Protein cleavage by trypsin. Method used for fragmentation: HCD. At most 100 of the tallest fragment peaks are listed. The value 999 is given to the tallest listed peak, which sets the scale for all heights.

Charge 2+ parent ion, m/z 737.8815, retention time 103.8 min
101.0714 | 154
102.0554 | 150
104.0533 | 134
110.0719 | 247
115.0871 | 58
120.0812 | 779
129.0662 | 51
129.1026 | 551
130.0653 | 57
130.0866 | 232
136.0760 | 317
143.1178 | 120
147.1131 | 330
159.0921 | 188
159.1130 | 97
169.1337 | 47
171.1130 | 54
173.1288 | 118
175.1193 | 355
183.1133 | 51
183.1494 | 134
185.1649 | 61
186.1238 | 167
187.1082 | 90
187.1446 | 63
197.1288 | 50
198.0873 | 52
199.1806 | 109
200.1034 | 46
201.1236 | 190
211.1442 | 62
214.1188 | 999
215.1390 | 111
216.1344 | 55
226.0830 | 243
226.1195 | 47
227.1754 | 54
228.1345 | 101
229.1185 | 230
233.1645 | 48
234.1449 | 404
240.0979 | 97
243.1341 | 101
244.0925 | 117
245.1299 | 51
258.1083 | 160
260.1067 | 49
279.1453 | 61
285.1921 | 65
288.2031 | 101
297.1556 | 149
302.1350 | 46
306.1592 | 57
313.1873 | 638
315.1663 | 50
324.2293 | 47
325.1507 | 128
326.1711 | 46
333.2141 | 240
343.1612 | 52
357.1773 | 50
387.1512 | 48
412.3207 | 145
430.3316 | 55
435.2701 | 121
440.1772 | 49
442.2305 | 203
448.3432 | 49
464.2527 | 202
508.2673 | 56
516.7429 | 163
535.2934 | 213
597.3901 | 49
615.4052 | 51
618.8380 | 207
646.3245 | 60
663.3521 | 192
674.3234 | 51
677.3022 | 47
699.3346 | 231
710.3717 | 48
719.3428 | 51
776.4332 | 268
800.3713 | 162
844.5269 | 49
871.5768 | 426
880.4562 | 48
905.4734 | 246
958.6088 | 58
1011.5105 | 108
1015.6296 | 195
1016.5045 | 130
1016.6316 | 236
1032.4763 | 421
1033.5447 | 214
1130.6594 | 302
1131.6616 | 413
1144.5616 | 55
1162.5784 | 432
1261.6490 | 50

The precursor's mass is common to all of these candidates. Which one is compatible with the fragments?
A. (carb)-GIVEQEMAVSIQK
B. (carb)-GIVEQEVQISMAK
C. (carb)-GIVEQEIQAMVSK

(carb)-GIVEQEIQAMVSK (C).

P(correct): 99%
Peak annotations: Q immonium 101.0714, E immonium 102.0554, M immonium 104.0533, y1-H2O 129.1026, y1-NH3 130.0866, y1 147.1131, a2 186.1238, b2 214.1188, y2-H2O 216.1344, y2 234.1449, a3 285.1921, b3 313.1873, y3 333.2141, int. VEQ 357.1773, int. EQE 387.1512, b4 442.2305, y4 464.2527, y9-H2O²⁺ 508.2673, y5 535.2934, y6-NH3 646.3245, y6 663.3521, b6 699.3346, y7 776.4332, y8 905.4734, b9 1011.5105, y9-NH3 1016.5045, y9 1033.5447, y10-H2O 1144.5616, y10 1162.5784, y11 1261.6490